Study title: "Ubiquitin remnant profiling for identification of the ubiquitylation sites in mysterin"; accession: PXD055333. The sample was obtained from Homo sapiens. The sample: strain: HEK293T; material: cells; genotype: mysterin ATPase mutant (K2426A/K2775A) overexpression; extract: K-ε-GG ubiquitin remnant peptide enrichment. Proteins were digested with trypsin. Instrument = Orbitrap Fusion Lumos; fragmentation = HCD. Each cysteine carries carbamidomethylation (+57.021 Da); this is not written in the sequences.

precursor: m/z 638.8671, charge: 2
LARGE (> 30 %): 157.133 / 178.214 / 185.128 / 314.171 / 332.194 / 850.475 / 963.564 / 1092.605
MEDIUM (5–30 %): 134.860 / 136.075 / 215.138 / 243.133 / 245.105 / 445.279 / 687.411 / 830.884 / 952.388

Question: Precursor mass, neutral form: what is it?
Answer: Mass (neutral) 1275.720 Da, computed as (m/z − 1.00728) × 2.

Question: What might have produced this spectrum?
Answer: ALELYK[GG]INAK (98%)

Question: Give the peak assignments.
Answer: {"y3": 332.194, "y4": 445.279, "y5": 687.411, "y6": 850.475, "y7": 963.564, "y8": 1092.605, "b2": 185.128, "b3": 314.171, "a2": 157.133, "int(LE-CO)": 215.138, "int(LE)": 243.133, "immonium Y": 136.075}

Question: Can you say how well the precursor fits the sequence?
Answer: Error +0.8 ppm vs. calculated m/z 638.8666.